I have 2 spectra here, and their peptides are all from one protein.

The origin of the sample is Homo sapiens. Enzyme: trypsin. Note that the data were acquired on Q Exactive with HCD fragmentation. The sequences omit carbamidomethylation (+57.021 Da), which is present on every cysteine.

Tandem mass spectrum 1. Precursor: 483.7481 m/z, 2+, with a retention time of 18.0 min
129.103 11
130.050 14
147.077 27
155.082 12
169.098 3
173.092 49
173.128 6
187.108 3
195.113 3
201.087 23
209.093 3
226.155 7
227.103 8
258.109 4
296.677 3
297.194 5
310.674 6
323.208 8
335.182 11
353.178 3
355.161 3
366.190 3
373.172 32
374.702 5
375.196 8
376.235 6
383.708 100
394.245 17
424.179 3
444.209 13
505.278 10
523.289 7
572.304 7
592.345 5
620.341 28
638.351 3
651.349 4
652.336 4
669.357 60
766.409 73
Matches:
#1 AEPPKAPEQ (prob. 99%)
Explained peaks: y7++ = 383.71, y7+ = 766.41, y6+ = 669.36, a2+ = 173.09, y3+ = 373.17, int. PPKAPE = 620.34, y1+ = 147.08, b2+ = 201.09, int. PPKA = 394.25, y1-NH3+ = 130.05, y4+ = 444.21, y6++ = 335.18, b5-H2O+ = 505.28, int. EP = 227.10, int. PPK = 323.21, y7-NH3++ = 375.20, b5+ = 523.29, y5+ = 572.30, int. PK = 226.16, y7-H2O++ = 374.70, int. PKA = 297.19, y2-H2O+ = 258.11, y6-H2O+ = 651.35, y6-NH3+ = 652.34, y3-H2O+ = 355.16, int. AP = 169.10, int. EP-H2O = 209.09, int. PP = 195.11

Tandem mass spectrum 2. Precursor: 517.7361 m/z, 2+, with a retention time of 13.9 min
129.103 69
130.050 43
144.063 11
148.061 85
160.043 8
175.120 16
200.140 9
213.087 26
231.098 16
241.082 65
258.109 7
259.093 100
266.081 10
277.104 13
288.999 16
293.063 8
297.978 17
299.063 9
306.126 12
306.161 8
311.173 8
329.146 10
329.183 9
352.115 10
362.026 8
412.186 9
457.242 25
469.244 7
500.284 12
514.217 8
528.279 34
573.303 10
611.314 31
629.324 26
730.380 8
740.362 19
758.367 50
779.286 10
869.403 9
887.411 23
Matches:
#1 KAEGAATEEE (prob. 99%)
Explained peaks: y2-H2O+ = 259.09, y1+ = 148.06, b8+ = 758.37, y1-H2O+ = 130.05, b6+ = 528.28, b7-H2O+ = 611.31, b7+ = 629.32, int. TE-H2O = 213.09, b5+ = 457.24, b9+ = 887.41, b8-H2O+ = 740.36, int. TE = 231.10, y2+ = 277.10, a6+ = 500.28, int. AEGA = 329.15, b2+ = 200.14, b3+ = 329.18, b9-H2O+ = 869.40, a8+ = 730.38, b7-H2O++ = 306.16, b3-H2O+ = 311.17, int. AEG = 258.11

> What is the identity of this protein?
Brain acid soluble protein 1 (BASP1, P80723).

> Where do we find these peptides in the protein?
KAEGAATEEE (25-34), AEPPKAPEQ (98-106).

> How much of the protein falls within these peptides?
The peptides include 19 of the 227 residues of the protein (8%).